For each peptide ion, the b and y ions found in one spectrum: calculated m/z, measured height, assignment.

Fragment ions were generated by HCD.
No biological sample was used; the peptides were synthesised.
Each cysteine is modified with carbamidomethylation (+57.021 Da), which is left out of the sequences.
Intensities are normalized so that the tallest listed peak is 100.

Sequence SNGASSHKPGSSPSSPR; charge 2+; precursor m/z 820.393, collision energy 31
259.104 [4] = b3
272.172 [4] = y2
543.289 [5] = y5
568.794 [3] = y11++
630.321 [3] = y6
641.264 [7] = b7
655.826 [3] = y13++
719.855 [8] = y15++
769.359 [28] = b8
774.374 [3] = y8
871.427 [100] = y9
999.522 [15] = y10
1136.581 [5] = y11
1223.613 [3] = y12
1310.645 [3] = y13

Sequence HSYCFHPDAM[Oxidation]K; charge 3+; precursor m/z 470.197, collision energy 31
147.113 [100] = y1
225.098 [51] = b2
289.136 [33] = y5++
365.185 [29] = y3
416.663 [25] = b6++
511.215 [16] = y8++
522.703 [32] = b8++
548.192 [15] = b4
558.222 [50] = b9++
577.265 [80] = y5
636.263 [27] = y10++
695.261 [60] = b5

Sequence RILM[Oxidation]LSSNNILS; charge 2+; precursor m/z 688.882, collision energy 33
106.050 [1] = y1
219.134 [30] = y2
270.192 [3] = b2
332.218 [1] = y3
365.718 [13] = b6++
383.277 [11] = b3
409.234 [1] = b7++
466.255 [6] = b8++
523.277 [84] = b9++
530.312 [18] = b4
579.819 [44] = b10++
643.396 [27] = b5
730.428 [23] = b6
817.460 [10] = b7
931.503 [20] = b8
1045.546 [100] = b9
1158.630 [34] = b10

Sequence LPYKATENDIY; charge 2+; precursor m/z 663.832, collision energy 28
182.081 [28] = y1
211.144 [7] = b2
295.165 [11] = y2
374.207 [3] = b3
402.219 [1] = b7++
459.240 [2] = b8++
502.302 [4] = b4
516.753 [100] = b9++
524.235 [1] = y4
573.295 [11] = b10++
607.290 [11] = y10++
674.387 [2] = b6
803.430 [5] = b7
917.473 [4] = b8
953.457 [2] = y8
1032.500 [78] = b9
1116.521 [4] = y9
1145.584 [13] = b10
1213.573 [4] = y10

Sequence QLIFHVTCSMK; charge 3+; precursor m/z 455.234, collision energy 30
147.113 [58] = y1
242.150 [3] = b2
278.153 [8] = y2
313.635 [2] = y5++
365.185 [15] = y3
431.699 [100] = y7++
505.233 [82] = y8++
525.216 [23] = y4
561.775 [32] = y9++
626.264 [88] = y5
725.332 [87] = y6
862.391 [27] = y7
1009.459 [6] = y8

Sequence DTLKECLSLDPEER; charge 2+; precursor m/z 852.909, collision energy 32
175.119 [8] = y1
217.082 [7] = b2
304.162 [14] = y2
330.166 [2] = b3
433.204 [1] = y3
458.261 [2] = b4
530.257 [100] = y4
587.304 [10] = b5
645.284 [6] = y5
688.330 [11] = y11++
744.872 [4] = y12++
747.334 [3] = b6
758.368 [5] = y6
795.396 [2] = y13++
845.400 [19] = y7
860.418 [3] = b7
947.450 [1] = b8
958.484 [10] = y8
1060.534 [1] = b9
1118.515 [22] = y9
1175.561 [6] = b10
1247.557 [27] = y10
1375.652 [5] = y11
1488.736 [1] = y12

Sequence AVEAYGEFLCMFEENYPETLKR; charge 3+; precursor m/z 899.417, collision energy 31
171.113 [100] = b2
175.119 [46] = y1
300.155 [50] = b3
371.193 [32] = b4
517.346 [12] = y4
713.354 [15] = y11++
743.441 [70] = y6
858.890 [25] = y13++
906.504 [22] = y7
915.432 [16] = y14++
988.966 [30] = y15++
1020.547 [17] = y8
1081.998 [35] = y17++
1149.590 [26] = y9
1163.530 [29] = y18++
1199.048 [11] = y19++
1263.569 [11] = y20++
1278.632 [21] = y10
1425.701 [35] = y11
1556.741 [16] = y12

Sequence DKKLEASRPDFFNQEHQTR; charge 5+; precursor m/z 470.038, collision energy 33
175.119 [100] = y1
244.129 [13] = b2
271.146 [20] = y4++
276.167 [25] = y2
343.198 [5] = b6++
380.872 [19] = b10+++
404.225 [48] = y3
456.718 [16] = y7++
513.291 [14] = b9++
530.252 [9] = y8++
541.284 [64] = y4
554.597 [7] = y13+++
570.804 [18] = b10++
578.276 [31] = y14+++
614.351 [10] = b5
621.291 [22] = y15+++
644.338 [27] = b11++
658.985 [12] = y16+++
670.327 [25] = y5
717.872 [16] = b12++

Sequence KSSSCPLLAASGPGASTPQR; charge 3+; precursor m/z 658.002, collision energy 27
175.119 [2] = y1
324.145 [3] = b6++
380.687 [10] = b7++
400.230 [17] = y3
407.214 [100] = y8++
435.725 [28] = y9++
437.229 [24] = b8++
472.747 [39] = b9++
479.241 [8] = y10++
501.278 [14] = y4
508.266 [17] = b10++
514.760 [4] = y11++
550.229 [8] = b5
551.782 [5] = b11++
580.292 [3] = b12++
588.310 [37] = y5
606.820 [2] = y13++
628.819 [2] = b13++
647.282 [2] = b6
659.347 [14] = y6
692.848 [2] = b15++
716.369 [20] = y7
760.366 [23] = b7
813.421 [85] = y8
870.443 [33] = y9
873.450 [28] = b8
944.487 [25] = b9
957.475 [30] = y10
1015.524 [17] = b10
1028.512 [11] = y11
1099.549 [8] = y12
1102.556 [11] = b11
1159.578 [19] = b12

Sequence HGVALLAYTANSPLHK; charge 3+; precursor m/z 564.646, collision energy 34
147.113 [100] = y1
195.088 [14] = b2
284.172 [34] = y2
331.703 [12] = b7++
365.193 [24] = b4
434.238 [20] = y8++
463.758 [18] = b9++
478.277 [78] = b5
494.309 [29] = y4
515.769 [24] = y9++
556.298 [24] = b11++
581.341 [22] = y5
591.361 [76] = b6
648.341 [17] = b13++
662.398 [95] = b7
695.383 [55] = y6
766.421 [64] = y7
825.462 [20] = b8
867.468 [46] = y8
1030.532 [30] = y9

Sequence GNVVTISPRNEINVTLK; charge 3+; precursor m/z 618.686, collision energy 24
147.113 [3] = y1
172.072 [27] = b2
260.197 [1] = y2
271.140 [27] = b3
370.208 [8] = b4
471.256 [4] = b5
592.343 [8] = y10++
635.859 [17] = y11++
692.401 [21] = y12++
742.925 [100] = y13++
792.459 [98] = y14++
841.994 [16] = y15++

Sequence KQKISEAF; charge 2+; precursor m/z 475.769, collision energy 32
166.086 [100] = y1
237.123 [40] = y2
257.161 [8] = b2
366.166 [2] = y3
385.256 [6] = b3
393.229 [15] = b7++
498.340 [7] = b4
566.282 [3] = y5
585.372 [4] = b5
694.377 [13] = y6
714.414 [17] = b6
785.452 [32] = b7
822.436 [15] = y7

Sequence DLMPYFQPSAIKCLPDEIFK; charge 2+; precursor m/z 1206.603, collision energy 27
147.113 [3] = y1
229.118 [13] = b2
294.181 [15] = y2
360.159 [5] = b3
407.265 [6] = y3
457.212 [5] = b4
620.275 [4] = b5
748.388 [20] = y6
759.405 [5] = y13++
767.343 [12] = b6
823.435 [1] = y14++
861.472 [4] = y7
881.439 [2] = b15++
895.402 [14] = b7
896.969 [10] = y15++
992.455 [2] = b8
1003.474 [4] = b17++
1021.502 [7] = y8
1027.027 [100] = y17++
1060.016 [4] = b18++
1092.547 [14] = y18++
1133.550 [2] = b19++
1149.089 [8] = y19++
1149.597 [23] = y9
1262.681 [5] = y10
1333.718 [3] = y11
1420.750 [1] = y12
1517.803 [52] = y13
1551.733 [2] = b13
1645.862 [5] = y14
1664.818 [9] = b14
1792.930 [2] = y15
1876.897 [3] = b16